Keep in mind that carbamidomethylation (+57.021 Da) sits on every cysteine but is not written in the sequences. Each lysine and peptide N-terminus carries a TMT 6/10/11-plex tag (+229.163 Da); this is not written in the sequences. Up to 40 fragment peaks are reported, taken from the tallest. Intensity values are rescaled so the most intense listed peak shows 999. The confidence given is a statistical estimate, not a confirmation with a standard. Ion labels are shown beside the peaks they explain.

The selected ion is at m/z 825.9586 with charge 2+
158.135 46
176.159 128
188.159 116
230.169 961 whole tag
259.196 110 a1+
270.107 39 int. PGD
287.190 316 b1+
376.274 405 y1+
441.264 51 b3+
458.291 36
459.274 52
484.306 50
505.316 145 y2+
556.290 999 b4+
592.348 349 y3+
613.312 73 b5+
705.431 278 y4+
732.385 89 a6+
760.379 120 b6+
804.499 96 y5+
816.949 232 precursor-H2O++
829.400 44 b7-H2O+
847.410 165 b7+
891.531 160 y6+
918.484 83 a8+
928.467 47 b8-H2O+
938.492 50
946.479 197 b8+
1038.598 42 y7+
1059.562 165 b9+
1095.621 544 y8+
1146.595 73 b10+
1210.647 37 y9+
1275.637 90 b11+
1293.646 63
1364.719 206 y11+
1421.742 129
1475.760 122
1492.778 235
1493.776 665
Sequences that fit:
1) GPGDGFSVLSEK (confidence 99%)
Modified residues: only the fixed ones
Elemental formula: C68[13C]8H121N15[15N]2O23
Theoretical neutral mass: 1649.9030 Da
Error: -0.2 ppm
Bonds covered: 10 of 11
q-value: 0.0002
Source protein: Macro domain-containing protein (NEMVEDRAFT_v1g201589, A7RST0)
Protein positions: 159-170
Taxon: Nematostella vectensis
Measured neutral mass: 1649.903 Da
Residues the ladder does not order: P2-G3

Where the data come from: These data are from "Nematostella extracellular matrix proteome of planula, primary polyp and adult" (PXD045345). Taxonomy: Nematostella vectensis. Sample conditions: material: decellularized mesoglea (extracellular matrix). Cleavage enzyme: trypsin. The peptides were measured on Q Exactive.